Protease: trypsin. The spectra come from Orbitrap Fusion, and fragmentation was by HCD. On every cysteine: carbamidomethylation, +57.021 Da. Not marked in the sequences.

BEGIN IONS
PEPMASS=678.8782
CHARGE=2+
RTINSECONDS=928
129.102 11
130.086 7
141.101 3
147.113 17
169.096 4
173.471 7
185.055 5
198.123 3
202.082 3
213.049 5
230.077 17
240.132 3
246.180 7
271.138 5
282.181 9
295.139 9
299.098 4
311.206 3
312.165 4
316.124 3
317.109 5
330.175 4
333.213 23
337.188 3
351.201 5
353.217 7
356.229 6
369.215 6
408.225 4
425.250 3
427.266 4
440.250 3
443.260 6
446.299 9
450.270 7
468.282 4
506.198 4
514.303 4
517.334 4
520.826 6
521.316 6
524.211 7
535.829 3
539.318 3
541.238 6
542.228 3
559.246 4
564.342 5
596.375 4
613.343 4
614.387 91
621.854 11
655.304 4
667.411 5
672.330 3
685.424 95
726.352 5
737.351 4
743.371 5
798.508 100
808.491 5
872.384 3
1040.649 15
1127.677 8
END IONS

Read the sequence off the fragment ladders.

Precursor neutral mass is 1355.742 Da (m/z 678.8782, charge state 2+).

y series, C-terminal end first, starting from the mass of water plus a proton (19.018):
y1 147.113: +128.095 = K
y2 246.180: +99.067 = V
y3 333.213: +87.033 = S
y4 446.299: +113.086 = L/I
y5 517.334: +71.035 = A
y6 614.387: +97.053 = P
y7 685.424: +71.037 = A
y8 798.508: +113.084 = L/I
y(n) 1040.649: +242.141 = a gap that fits E + L/I, or K + N (order open)
y(n) 1127.677: +87.028 = S
Last y -> MH+ (whole peptide): 229.07 = a gap that fits D + N (order open)

Starting from a proton (1.007), the b series reads from the N-terminus:
b2 230.077: +229.070 = a gap that fits D + N (order open)
b3 317.109: +87.032 = S
b(n) 559.246: +242.137 = a gap that fits E + L/I, or K + N (order open)
b(n) 672.330: +113.084 = L/I
b(n) 743.371: +71.041 = A

What the steps support is [229.070 Da]S[242.137 Da]LAPALSVK; they leave the rest open. Leu and Ile weigh the same, so both are written L.

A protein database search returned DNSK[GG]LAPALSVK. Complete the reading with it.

229.070 Da is DN, whose residues add up to 229.070.
242.137 Da is K[GG], whose residues add up to 242.138.
Peptide mass: 1355.741 Da (calculated).

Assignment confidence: 0.99
Interpreted peaks:
m/z 798.51: y8
m/z 685.42: y7
m/z 614.39: y6
m/z 333.21: y3
m/z 147.11: y1
m/z 230.08: b2
m/z 1040.65: y9
m/z 129.10: y1-H2O
m/z 282.18: int. LAP
m/z 446.30: y4
m/z 1127.68: y10
m/z 246.18: y2
m/z 130.09: y1-NH3
m/z 353.22: int. LAPA
m/z 369.22: int. PALS
m/z 541.24: b4-H2O
m/z 443.26: int. SK[GG]L
m/z 356.23: int. K[GG]L
m/z 520.83: y9^2+
m/z 564.34: y10^2+
m/z 317.11: b3
m/z 743.37: b6
m/z 667.41: y7-H2O
m/z 213.05: b2-NH3
m/z 330.18: int. SK[GG]
m/z 596.38: y6-H2O
m/z 312.17: int. SK[GG]-H2O
m/z 517.33: y5
m/z 427.27: int. K[GG]LA
m/z 169.10: int. AP
m/z 299.10: b3-H2O
m/z 559.25: b4
m/z 655.30: b5-NH3
m/z 468.28: int. PALSV
m/z 141.10: int. AP-CO
m/z 425.25: int. SK[GG]L-H2O
m/z 672.33: b5
m/z 240.13: int. APA
m/z 202.08: a2